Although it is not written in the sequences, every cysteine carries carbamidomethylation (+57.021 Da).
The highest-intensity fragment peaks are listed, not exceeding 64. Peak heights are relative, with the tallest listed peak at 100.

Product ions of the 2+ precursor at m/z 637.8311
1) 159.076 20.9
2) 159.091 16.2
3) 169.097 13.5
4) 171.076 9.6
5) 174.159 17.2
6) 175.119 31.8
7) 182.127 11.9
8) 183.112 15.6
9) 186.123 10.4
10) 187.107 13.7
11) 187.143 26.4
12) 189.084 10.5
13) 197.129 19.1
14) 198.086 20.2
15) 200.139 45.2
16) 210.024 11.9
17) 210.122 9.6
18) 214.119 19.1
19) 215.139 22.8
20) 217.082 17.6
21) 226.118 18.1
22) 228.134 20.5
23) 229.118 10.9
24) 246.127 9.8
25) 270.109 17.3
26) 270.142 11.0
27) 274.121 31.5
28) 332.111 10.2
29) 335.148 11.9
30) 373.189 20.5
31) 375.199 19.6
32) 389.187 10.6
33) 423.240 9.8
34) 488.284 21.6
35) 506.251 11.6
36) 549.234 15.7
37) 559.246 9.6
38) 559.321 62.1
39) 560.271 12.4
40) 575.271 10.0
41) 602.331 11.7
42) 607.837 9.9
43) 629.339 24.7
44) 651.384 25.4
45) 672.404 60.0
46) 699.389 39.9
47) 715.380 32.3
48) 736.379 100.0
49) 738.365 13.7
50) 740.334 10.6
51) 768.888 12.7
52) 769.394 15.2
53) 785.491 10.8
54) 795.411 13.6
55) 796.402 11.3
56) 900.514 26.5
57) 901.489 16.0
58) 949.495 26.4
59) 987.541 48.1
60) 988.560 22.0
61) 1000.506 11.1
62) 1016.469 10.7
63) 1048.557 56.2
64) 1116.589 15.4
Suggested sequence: ASESDLLALAER
Match probability: 0.99
Not ruled out: none
Mods: none; Chemical formula: C53H91N15O21; Monoisotopic mass: 1273.6514 Da; Bonds covered: 9 of 11; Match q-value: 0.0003; Measured neutral mass: 1273.648 Da
Fragment ions: 175.119 [y1], 375.199 [y3], 488.284 [y4], 559.321 [y5], 672.404 [y6], 785.491 [y7], 900.514 [y8], 987.541 [y9], 1116.589 [y10], 159.076 [b2], 270.109 [b3-H2O], 332.111 [int. ESD]

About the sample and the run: The material is from Nicotiana benthamiana. Sample conditions: material: leaf; treatment: biotin labelling; time: 30 min; extract: streptavidin enrichment of biotinylated proteins. The enzyme used for digestion was trypsin. Measured on Q Exactive (HCD).